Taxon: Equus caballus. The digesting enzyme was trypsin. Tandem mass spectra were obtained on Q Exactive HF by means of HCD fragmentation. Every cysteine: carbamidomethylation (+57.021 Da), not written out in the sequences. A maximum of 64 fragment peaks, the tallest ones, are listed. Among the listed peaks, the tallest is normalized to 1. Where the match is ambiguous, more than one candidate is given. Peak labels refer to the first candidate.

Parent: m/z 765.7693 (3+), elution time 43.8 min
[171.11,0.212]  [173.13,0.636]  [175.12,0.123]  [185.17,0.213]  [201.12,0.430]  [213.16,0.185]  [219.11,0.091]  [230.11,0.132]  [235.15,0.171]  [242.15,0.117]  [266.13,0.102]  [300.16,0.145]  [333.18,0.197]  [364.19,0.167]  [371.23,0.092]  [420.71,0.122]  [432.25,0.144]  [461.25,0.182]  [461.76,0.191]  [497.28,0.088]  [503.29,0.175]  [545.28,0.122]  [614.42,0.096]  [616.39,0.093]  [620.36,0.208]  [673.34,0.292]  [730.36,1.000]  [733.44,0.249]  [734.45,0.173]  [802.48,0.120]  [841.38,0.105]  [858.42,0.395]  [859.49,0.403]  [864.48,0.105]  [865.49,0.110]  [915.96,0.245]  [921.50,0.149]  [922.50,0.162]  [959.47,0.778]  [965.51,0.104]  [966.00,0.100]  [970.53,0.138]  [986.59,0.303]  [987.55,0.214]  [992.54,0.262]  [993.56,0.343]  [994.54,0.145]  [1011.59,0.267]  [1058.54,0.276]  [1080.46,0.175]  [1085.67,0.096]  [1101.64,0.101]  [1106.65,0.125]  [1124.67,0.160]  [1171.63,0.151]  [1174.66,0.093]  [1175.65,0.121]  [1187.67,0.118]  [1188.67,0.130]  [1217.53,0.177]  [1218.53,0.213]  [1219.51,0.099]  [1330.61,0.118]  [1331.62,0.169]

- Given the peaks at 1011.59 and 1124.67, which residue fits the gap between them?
  The interval measures 113.08 and matches leucine or isoleucine (L/I), residue mass 113.08.

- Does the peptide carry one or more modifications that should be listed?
  No, there is none to report.

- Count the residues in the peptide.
  Number of residues: 23.

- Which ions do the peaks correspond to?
  175.12: y1+ +R
545.28: y5+
673.34: y7+ +GA
730.36: y8+ +G
858.42: y9+ +Q
959.47: y10+ +T
1058.54: y11+ +V
1171.63: y12+ +L
213.16: b2+ +VL
371.23: b4+ +SA
1011.59: b10+
1124.67: b11+ +L
185.17: a2+

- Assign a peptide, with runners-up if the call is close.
    VLSALQTIQGLLVTQGGANGQAR 99%
Probable co-eluting peptide: HQILQLMGALSLQGSVLAVGEK (3+), giving b2+ 266.13, y3+ 333.18, y4+ 432.25, y5+ 503.29, b5+ 620.36, b6+ 733.44, y9+ 859.49, b7+ 864.48, b8+ 921.50, y10+ 987.55, b9+ 992.54, y12+ 1187.67